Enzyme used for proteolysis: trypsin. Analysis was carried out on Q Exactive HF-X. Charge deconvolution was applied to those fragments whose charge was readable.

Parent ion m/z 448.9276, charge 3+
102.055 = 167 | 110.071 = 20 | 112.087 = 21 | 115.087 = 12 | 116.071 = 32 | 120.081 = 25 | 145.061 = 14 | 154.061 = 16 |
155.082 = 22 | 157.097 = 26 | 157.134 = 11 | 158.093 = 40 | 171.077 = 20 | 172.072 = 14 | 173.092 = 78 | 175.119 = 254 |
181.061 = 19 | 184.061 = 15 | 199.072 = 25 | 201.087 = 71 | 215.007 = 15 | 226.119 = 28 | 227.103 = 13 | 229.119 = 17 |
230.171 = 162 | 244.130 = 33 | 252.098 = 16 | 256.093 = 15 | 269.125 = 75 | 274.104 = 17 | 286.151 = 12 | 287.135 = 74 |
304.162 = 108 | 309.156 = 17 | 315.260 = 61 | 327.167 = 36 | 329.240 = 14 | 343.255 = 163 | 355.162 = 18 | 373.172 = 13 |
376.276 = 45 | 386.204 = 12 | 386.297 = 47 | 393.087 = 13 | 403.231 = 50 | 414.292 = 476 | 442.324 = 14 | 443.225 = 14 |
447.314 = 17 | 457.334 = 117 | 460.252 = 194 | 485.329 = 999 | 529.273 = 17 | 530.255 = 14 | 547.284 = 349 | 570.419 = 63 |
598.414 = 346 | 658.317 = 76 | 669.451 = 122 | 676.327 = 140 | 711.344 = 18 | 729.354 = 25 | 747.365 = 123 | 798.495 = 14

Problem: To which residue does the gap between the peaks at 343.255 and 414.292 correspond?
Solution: The difference is 71.037, which corresponds to alanine (A), residue mass 71.037.

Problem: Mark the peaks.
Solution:
y1: 175.119
y2: 304.162
y3: 403.231
y4: 460.252
y5: 547.284
y6: 676.327
y7: 747.365
b1: 343.255
b2: 414.292
b3: 485.329
b4: 598.414
b5: 669.451
b6: 798.495
y1-17: 158.093
y2-18: 286.151
y2-17: 287.135
y3-17: 386.204
y4-17: 443.225
y5-18: 529.273
y5-17: 530.255
y6-18: 658.317
y7-18: 729.354
a1: 315.260
a2: 386.297
a3: 457.334
a4: 570.419
SG internal: 145.061
GV internal: 157.097
AE-28 internal: 173.092
AE internal: 201.087
SGV-18 internal: 226.119
VE internal: 229.119
SGV internal: 244.130
ESG-18 internal: 256.093
ESG internal: 274.104
ESGV internal: 373.172
immonium E: 102.055
immonium R-17: 112.087
cleaved tag: 230.171

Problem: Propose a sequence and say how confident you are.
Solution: [+229.1629]-LAAIAESGVER
Probability correct: 99%

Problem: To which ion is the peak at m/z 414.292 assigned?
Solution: Assignment for m/z 414.292: b2, i.e. the first 2 residues (LA), charge 1+.